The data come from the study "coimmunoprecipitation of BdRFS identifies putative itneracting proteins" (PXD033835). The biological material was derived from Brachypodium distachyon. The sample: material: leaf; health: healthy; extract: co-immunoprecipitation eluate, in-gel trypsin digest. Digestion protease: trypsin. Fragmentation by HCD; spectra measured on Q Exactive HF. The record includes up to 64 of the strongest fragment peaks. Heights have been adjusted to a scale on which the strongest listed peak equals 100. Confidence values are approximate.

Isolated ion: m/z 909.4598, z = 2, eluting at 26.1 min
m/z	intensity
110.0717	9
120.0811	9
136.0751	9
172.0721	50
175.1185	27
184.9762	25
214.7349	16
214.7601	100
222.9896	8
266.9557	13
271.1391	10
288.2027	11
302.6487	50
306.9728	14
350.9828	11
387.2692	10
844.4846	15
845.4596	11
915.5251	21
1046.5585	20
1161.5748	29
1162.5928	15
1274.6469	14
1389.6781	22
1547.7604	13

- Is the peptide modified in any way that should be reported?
  None to report.

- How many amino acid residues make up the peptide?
  Length: 17 residues.

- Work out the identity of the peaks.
  172.0721 [b2+], 1161.5748 [y10+], 175.1185 [y1+], 1389.6781 [y12+], 915.5251 [y8+], 1046.5585 [y9+], 844.4846 [y7+], 1547.7604 [y14+], 288.2027 [y2+], 387.2692 [y3+], 271.1391 [b3+]

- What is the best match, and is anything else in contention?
    GNVGTDLDMATNELVLR: firm

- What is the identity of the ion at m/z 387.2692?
  Peak m/z 387.2692 -> y3+: the last 3 residues (VLR), charge 1+.

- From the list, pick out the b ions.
  b2 and b3.